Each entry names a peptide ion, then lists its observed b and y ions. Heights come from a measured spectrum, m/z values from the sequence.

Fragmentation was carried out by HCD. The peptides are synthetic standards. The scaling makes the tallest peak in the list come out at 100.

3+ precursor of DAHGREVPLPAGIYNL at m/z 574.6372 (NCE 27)
132.102 / 14 "y1"
246.145 / 15 "y2"
324.130 / 2 "b3"
383.186 / 4 "b7^2"
409.208 / 4 "y3"
431.712 / 4 "b8^2"
488.254 / 14 "b9^2"
536.780 / 5 "b10^2"
572.299 / 13 "b11^2"
600.810 / 100 "b12^2"
657.352 / 48 "b13^2"
738.883 / 10 "b14^2"
747.404 / 2 "y7"
765.364 / 9 "b7"
795.905 / 7 "b15^2"
975.501 / 16 "b9"
1200.612 / 6 "b12"
1313.696 / 1 "b13"

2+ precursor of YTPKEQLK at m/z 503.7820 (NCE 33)
147.113 / 13 "y1"
260.197 / 4 "y2"
265.118 / 20 "b2"
323.200 / 2 "y5^2"
371.727 / 96 "y6^2"
388.255 / 6 "y3"
422.250 / 15 "y7^2"
517.298 / 20 "y4"
645.393 / 20 "y5"
742.446 / 100 "y6"
747.367 / 1 "b6"
843.493 / 5 "y7"
860.451 / 1 "b7"

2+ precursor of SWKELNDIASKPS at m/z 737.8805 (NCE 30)
203.103 / 100 "y2"
274.119 / 18 "b2"
331.198 / 25 "y3"
402.214 / 5 "b3"
418.230 / 7 "y4"
437.209 / 1 "b7^2"
489.267 / 8 "y5"
531.256 / 17 "b4"
601.325 / 26 "y11^2"
602.351 / 6 "y6"
636.833 / 2 "b11^2"
644.340 / 8 "b5"
685.359 / 7 "b12^2"
694.364 / 3 "y12^2"
717.378 / 4 "y7"
758.383 / 4 "b6"
831.421 / 8 "y8"
873.410 / 9 "b7"
944.505 / 9 "y9"
986.494 / 8 "b8"
1057.531 / 10 "b9"
1073.547 / 16 "y10"
1144.563 / 9 "b10"
1201.642 / 10 "y11"
1272.658 / 15 "b11"

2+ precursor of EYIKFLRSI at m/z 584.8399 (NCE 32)
132.102 / 3 "y1"
293.113 / 42 "b2"
375.235 / 11 "y3"
382.245 / 25 "y6^2"
406.197 / 4 "b3"
438.787 / 11 "y7^2"
475.777 / 3 "b7^2"
488.319 / 27 "y4"
519.293 / 17 "b8^2"
520.319 / 7 "y8^2"
635.388 / 100 "y5"
681.361 / 3 "b5"
763.482 / 96 "y6"
876.567 / 41 "y7"